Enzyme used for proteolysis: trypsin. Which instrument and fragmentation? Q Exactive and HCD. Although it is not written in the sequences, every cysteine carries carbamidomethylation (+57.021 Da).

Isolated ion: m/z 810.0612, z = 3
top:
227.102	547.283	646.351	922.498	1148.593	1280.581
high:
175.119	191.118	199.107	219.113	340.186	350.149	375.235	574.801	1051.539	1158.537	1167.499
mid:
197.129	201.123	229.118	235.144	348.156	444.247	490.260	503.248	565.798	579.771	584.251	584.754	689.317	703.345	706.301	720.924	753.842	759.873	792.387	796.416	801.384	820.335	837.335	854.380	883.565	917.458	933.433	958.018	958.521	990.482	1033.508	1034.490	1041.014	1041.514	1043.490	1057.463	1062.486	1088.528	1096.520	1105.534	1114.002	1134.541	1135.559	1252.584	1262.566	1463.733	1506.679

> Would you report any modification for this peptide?
No, there is none to report.

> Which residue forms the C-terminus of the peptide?
Residue: arginine (R).

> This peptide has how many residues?
Peptide length = 21 residues.

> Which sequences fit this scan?
#1 AFETEQMKSDLPEIYVGDTVR - 0.99

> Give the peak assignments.
y1 175.119
y3 375.235
y4 490.260
y5 547.283
y6 646.351
y8 922.498
y9 1051.539
y10 1148.593
y10²⁺ 574.801
y13 1463.733
y14²⁺ 796.416
y17²⁺ 990.482
y18²⁺ 1041.014
y19²⁺ 1105.534
b2 219.113
b3 348.156
b6 706.301
b10 1167.499
b10²⁺ 584.251
b11 1280.581
b12²⁺ 689.317
b13 1506.679
b13²⁺ 753.842
y7-NH3 792.387
y10-H2O²⁺ 565.798
y16-NH3²⁺ 917.458
y19-H2O²⁺ 1096.520
b11-H2O 1262.566
b14-H2O²⁺ 801.384
a2 191.118
a11 1252.584
internal PE-CO 199.107
internal TV 201.123
internal PE 227.102
internal DL 229.118
internal LPE 340.186
internal KSDL 444.247
internal PEIY 503.248
b10²⁺ iso1 584.754
y18²⁺ iso1 1041.514

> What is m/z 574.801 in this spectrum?
m/z 574.801 is identified as y10²⁺, representing the last 10 residues (PEIYVGDTVR), charge 2+.

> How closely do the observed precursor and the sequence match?
With a calculated m/z of 810.0615, the error comes to -0.4 ppm.

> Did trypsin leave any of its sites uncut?
The peptide has 1, after K8.

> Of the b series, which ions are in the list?
b2, b3, b6, b10, b11, b12 and b13.